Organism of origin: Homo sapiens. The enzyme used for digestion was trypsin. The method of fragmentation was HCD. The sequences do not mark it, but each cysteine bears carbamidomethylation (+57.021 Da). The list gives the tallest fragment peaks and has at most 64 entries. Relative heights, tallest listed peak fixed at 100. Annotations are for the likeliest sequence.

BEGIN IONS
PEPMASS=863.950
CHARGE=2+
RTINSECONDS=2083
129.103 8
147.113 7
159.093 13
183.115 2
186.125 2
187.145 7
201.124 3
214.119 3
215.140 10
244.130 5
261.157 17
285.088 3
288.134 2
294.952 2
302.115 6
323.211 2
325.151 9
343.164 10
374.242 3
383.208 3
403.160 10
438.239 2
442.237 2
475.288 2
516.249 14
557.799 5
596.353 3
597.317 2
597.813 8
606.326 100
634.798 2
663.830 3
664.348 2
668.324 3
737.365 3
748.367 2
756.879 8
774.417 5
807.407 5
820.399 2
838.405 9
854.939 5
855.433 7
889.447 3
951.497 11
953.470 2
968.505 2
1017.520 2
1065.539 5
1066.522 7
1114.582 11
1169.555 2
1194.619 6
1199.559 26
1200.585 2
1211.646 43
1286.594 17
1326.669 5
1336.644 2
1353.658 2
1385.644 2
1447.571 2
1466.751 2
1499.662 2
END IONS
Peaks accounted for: y1 +K at 147.113 | y2 +N at 261.157 | y3 +I at 374.242 | y4 +T at 475.288 | y8 at 774.417 | y9 +D at 889.447 | y10 +K at 1017.520 | y11 +P at 1114.582 | y11(2+) at 557.799 | y12 +P at 1211.646 | y12(2+) at 606.326 | y13 +D at 1326.669 | y13(2+) at 663.830 | y14(2+) +W at 756.879 | y15(2+) +T at 807.407 | b2 +IT at 215.140 | b4 +WD at 516.249 | b8 at 953.470 | b13 at 1353.658 | b14 +I at 1466.751 | y1-H2O at 129.103 | y2-NH3 at 244.130 | y12-NH3 at 1194.619 | y12-H2O(2+) at 597.317 | y12-NH3(2+) at 597.813 | y14-NH3(2+) at 748.367 | b3-H2O at 383.208 | b13-NH3 at 1336.644 | b13-H2O(2+) at 668.324 | a2 at 187.145 | precursor-H2O(2+) at 854.939 | precursor-NH3(2+) at 855.433 | TW internal at 288.134 | WD internal at 302.115 | PPK internal at 323.211 | TWD internal at 403.160 | DPPK internal at 438.239 | W immonium at 159.093
Plausible peptides: {"ITWDPPKDNGGATINK": "99%"}
Elemental formula: C76H119N21O25; Calculated monoisotopic mass: 1725.8686 Da; Matched intensity: 72%; Backbone bonds with an ion: 12 of 15; Taxon: Homo sapiens; Measured neutral mass: 1725.885 Da